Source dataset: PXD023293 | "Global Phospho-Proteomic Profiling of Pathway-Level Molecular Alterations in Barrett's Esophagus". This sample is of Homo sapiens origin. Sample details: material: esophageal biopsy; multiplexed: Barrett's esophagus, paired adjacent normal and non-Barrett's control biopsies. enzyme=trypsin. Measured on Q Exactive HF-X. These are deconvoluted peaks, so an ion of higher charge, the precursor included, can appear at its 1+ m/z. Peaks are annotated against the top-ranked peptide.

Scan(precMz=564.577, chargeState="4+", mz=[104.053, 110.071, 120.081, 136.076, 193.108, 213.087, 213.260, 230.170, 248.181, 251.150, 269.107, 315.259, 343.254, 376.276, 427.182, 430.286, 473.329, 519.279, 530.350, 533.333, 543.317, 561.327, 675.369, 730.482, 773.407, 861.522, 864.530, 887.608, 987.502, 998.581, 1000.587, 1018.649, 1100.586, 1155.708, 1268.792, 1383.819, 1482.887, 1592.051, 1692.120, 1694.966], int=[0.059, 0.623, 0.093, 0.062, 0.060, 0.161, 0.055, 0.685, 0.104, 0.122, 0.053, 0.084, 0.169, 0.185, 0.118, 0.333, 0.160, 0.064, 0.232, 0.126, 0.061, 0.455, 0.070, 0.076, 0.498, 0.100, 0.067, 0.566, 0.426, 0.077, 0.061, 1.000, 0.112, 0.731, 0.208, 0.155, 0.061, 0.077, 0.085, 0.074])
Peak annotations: 104.05 M immonium, 110.07 H immonium, 213.09 int PD, 230.17 whole tag, 251.15 int LH, 269.11 int HM, 315.26 a1, 343.25 b1, 376.28 y1, 427.18 int PDVD, 430.29 b2, 473.33 y2, 530.35 y3, 533.33 a3, 543.32 b3-H2O, 561.33 b3, 773.41 b5, 887.61 y4, 987.50 b7, 1018.65 y5, 1100.59 b8, 1155.71 y6, 1268.79 y7, 1383.82 y8, 1482.89 y9, 1694.97 y11
Match: [+229.1629]-ISMPDVDLHMK[+229.1629]GPK[+229.1629] (confidence 99%)
Explained intensity: 88%
From protein: Neuroblast differentiation-associated protein AHNAK (AHNAK, Q09666)
Taxon: Homo sapiens
Residues the ladder does not order: P4-D5